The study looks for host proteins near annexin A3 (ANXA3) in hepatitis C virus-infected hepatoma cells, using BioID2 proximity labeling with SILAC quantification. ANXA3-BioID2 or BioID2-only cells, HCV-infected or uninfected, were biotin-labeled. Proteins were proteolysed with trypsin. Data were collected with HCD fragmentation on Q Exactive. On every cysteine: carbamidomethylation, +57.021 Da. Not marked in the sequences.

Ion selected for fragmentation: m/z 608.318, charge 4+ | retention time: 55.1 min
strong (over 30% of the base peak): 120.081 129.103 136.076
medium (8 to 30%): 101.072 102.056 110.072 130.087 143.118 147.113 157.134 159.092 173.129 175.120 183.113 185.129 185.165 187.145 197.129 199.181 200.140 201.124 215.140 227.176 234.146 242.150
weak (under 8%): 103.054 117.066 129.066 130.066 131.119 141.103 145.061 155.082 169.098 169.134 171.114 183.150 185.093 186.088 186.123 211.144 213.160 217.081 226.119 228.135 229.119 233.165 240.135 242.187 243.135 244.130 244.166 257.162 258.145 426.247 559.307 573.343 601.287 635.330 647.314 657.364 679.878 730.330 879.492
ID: SGVEKDLDEVLQTHSVFVNVSK - 0.90
Modified residues: none
Bond coverage: 7 of 21
Protein: Ribosome maturation protein SBDS (SBDS, Q9Y3A5)
Residues: 41-62
Measured neutral mass: 2429.243 Da
Order not shown by the fragments: S1-G2, E4-V10, L11-Q12, T13-H14, S15-V20
Peak assignments: 101.072 is imm. Q, 102.056 is imm. E, 110.072 is imm. H, 117.066 is a2, 120.081 is imm. F, 129.103 is y1-H2O, 130.087 is y1-NH3, 145.061 is b2, 147.113 is y1, 226.119 is b3-H2O, 234.146 is y2, 244.130 is b3, 559.307 is y10++, 679.878 is y12++, 879.492 is y8